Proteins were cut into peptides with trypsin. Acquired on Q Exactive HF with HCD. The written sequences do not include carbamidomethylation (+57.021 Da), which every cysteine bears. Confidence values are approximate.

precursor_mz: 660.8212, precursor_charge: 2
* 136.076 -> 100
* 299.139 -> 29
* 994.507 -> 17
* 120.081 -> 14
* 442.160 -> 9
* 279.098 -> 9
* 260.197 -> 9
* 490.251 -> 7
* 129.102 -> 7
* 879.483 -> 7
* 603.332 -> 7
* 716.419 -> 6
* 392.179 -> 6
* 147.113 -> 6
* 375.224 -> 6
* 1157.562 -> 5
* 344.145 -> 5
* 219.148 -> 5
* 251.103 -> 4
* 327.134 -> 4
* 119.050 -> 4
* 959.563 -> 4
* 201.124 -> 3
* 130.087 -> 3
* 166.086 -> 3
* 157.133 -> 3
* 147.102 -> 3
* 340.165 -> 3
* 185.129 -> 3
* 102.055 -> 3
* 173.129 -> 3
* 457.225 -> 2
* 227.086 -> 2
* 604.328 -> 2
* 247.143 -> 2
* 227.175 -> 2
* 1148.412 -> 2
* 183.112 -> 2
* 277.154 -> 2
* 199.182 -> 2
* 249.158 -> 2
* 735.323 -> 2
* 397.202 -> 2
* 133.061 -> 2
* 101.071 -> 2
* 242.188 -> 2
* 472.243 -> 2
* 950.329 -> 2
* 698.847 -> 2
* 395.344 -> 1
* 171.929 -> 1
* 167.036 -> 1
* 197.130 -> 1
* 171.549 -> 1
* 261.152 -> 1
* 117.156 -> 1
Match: YYDYLIDDLK [confident, 99%]
Modified residues: none
Elemental formula: C63H89N11O20
Precursor error: -0.5 ppm
Backbone bonds with an ion: 9 of 9
Neutral mass: 1319.628 Da
Residues the ladder does not order: none
Annotated peaks: y(1) 147.113, y(2) 260.197, y(3) 375.224, y(4) 490.251, y(5) 603.332, y(6) 716.419, y(7) 879.483, y(8) 994.507, y(9) 1157.562, b(2) 327.134, b(3) 442.160, y(1)-H2O 129.102, y(1)-NH3 130.087, y(2)-H2O 242.188, y(4)-H2O 472.243, a(2) 299.139, int LI-CO 199.182, int LI 227.175, int YL-CO 249.158, int YD-CO 251.103, int YL 277.154, int YD 279.098, int IDD 344.145, int DYL 392.179, Imm-Y 136.076